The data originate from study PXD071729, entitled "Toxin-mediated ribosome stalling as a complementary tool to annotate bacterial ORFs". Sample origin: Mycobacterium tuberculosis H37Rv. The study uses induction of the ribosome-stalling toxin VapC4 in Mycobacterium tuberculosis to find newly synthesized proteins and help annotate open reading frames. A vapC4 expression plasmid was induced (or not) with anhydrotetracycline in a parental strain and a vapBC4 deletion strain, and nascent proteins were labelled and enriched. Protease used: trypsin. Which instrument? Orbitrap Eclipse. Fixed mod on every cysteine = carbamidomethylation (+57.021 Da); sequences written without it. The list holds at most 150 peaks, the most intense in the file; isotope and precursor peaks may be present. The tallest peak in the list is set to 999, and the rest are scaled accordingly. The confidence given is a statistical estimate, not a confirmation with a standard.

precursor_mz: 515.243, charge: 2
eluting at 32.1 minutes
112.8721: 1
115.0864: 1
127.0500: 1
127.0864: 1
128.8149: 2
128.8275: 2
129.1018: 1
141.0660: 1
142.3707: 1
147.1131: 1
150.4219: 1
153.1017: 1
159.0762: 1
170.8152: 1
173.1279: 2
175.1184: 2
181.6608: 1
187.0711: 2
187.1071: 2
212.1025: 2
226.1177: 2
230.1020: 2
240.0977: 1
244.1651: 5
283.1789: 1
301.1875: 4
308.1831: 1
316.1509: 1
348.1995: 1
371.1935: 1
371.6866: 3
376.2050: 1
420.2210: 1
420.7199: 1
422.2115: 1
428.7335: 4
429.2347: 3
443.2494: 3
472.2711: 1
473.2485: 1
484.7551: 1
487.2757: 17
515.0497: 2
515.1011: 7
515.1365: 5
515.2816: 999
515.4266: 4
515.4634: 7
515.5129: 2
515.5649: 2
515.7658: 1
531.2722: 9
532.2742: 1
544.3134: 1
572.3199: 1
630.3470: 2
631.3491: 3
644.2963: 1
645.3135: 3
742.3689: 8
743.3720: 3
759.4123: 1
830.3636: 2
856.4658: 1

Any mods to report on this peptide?
No reportable modification.

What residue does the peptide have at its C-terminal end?
Arginine [R].

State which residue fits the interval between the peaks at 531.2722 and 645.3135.
Between the peaks lies a gap of 114.0413, matching asparagine (N), for which the residue mass is 114.0429.

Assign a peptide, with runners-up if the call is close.
GETPNPCVR
Conf.: 99%

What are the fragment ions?
159.0762 [a2], 175.1184 [y1], 187.0711 [b2], 371.6866 [y6²⁺], 422.2115 [y7²⁺], 531.2722 [y4], 532.2742 [y4 iso1], 645.3135 [y5], 742.3689 [y6], 743.3720 [y6 iso1]

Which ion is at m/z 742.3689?
The peak at m/z 742.3689 is assigned to y6, which represents the last 6 residues (PNPCVR), charge 1+.

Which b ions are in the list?
b2.

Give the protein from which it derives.
tRNA-specific 2-thiouridylase MnmA (mnmA, P9WJS5), residues 92 to 100.